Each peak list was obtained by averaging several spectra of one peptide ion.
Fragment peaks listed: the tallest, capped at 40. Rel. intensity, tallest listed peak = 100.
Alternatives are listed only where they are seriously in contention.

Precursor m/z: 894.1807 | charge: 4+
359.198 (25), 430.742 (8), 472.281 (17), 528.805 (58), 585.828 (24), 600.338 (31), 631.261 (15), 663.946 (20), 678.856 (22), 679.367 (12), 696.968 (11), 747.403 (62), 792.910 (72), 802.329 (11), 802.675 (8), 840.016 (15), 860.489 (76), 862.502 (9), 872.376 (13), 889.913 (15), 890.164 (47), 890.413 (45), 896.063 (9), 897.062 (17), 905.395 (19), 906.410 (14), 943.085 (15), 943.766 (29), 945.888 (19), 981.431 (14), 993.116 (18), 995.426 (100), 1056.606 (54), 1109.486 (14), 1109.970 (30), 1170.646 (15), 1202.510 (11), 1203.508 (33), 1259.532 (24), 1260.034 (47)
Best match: YSDGHWHPPVVADEQDGVPMWNPVLFQLPSR
Match probability: 90%
Modifications: none
Chemical formula: C164H233N43O46S
Calculated monoisotopic mass: 3572.6936 Da
Bonds covered: 11 of 30
Order not shown by the fragments: Y1-G17, P19-M20, P29-R31
Assignments:
995.426  b18(2+)
860.489  y7
792.910  y13(2+)
747.403  y6
528.805  y9(2+)
1056.606  y9
1260.034  b22(2+)+i
890.164  prec-17(4+)+i
890.413  prec-17(4+)+2i
600.338  y5
359.198  y3
585.828  y10(2+)
1259.532  b22(2+)
678.856  y11(2+)
663.946  b18(3+)
945.888  b17(2+)
905.395  b24(3+)
472.281  y4
943.085  b25(3+)
889.913  prec-17(4+)
1170.646  y10
840.016  b22(3+)
872.376  b23(3+)
679.367  y11(2+)+i
1202.510  b21(2+)
430.742  y7(2+)

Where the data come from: Species: Zea mays. Frag. method: CID.